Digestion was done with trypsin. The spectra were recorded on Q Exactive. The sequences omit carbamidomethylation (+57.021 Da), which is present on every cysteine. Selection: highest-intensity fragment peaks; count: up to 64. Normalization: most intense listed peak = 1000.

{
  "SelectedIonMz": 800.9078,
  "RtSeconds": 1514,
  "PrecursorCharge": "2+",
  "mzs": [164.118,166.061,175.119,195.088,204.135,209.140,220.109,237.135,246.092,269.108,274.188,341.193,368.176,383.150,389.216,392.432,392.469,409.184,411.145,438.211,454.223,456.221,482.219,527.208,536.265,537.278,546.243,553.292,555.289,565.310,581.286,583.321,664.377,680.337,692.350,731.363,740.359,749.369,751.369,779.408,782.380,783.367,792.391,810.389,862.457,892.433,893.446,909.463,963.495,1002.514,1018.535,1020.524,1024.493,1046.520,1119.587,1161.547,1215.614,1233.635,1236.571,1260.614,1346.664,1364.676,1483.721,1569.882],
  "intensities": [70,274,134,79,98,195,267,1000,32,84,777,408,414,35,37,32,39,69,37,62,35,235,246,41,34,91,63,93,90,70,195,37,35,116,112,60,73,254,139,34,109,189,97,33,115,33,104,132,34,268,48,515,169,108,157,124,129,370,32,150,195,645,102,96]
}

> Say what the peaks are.
204.135  y2
341.193  y3
456.221  y4
555.289  y5
692.350  y6
749.369  y7
862.457  y8
963.495  y9
1020.524  y10
1119.587  y11
1233.635  y12
1364.676  y13
751.369  y14^2
237.135  b2
368.176  b3
482.219  b4
581.286  b5
909.463  b9
1046.520  b10
1260.614  b12
438.211  y4-H2O
537.278  y5-H2O
731.363  y7-H2O
1002.514  y10-H2O
1215.614  y12-H2O
1346.664  y13-H2O
1483.721  y14-H2O
892.433  b9-NH3
209.140  a2
454.223  a4
553.292  a5
792.391  p-NH3^2
195.088  internal GH
246.092  internal MN
269.108  internal HM
383.150  internal HMN
409.184  internal GHVD

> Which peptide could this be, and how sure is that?
VHMNVGTIGHVDHGK (almost certain)

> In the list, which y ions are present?
y2, y3, y4, y5, y6, y7, y8, y9, y10, y11, y12, y13 and y14.

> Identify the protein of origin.
Elongation factor Tu (tufA, A0A0B7GXP9, Treponema phagedenis), residues 11 to 25; number of other genes with the same peptide: 2.

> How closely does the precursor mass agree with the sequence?
Referenced to the computed m/z of 800.9043, the error is +4.4 ppm.

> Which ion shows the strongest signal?
It is b2 at m/z 237.135: the first 2 residues (VH), charge 1+.